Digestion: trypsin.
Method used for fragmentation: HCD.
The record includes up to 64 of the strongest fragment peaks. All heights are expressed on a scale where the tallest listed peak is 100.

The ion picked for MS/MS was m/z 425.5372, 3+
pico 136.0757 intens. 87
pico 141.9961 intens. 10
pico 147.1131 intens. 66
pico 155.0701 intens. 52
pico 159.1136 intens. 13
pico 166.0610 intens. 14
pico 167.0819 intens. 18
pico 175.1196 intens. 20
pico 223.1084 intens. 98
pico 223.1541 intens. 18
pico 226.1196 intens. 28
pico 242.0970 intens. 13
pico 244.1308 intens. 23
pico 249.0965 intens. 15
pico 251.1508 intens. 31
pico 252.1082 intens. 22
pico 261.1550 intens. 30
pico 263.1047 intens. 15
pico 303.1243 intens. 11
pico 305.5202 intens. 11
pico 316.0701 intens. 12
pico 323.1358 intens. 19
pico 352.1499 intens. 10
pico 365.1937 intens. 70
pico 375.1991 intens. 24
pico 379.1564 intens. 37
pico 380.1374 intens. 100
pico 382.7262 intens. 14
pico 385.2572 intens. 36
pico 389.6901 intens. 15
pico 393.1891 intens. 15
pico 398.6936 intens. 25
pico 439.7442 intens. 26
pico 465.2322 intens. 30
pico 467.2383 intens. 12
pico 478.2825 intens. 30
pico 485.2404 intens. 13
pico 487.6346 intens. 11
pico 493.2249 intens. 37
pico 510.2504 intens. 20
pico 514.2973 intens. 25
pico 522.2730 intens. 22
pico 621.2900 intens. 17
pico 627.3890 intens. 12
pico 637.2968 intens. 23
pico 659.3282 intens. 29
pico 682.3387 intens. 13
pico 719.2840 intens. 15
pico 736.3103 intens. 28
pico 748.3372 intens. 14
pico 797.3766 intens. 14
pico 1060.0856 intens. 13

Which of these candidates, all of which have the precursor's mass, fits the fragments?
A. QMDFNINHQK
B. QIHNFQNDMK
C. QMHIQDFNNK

Candidate C.

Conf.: very high, 99%
Fragment annotation:
| m/z | ion |
|---|---|
| 380.1374 | b3-NH3 |
| 147.1131 | y1 |
| 493.2249 | b4-NH3 |
| 379.1564 | b3-H2O |
| 261.1550 | y2 |
| 736.3103 | b6-NH3 |
| 375.1991 | y3 |
| 244.1308 | y2-NH3 |
| 637.2968 | y5 |
| 522.2730 | y4 |
| 510.2504 | b4 |
| 621.2900 | b5-NH3 |
| 242.0970 | b2-H2O |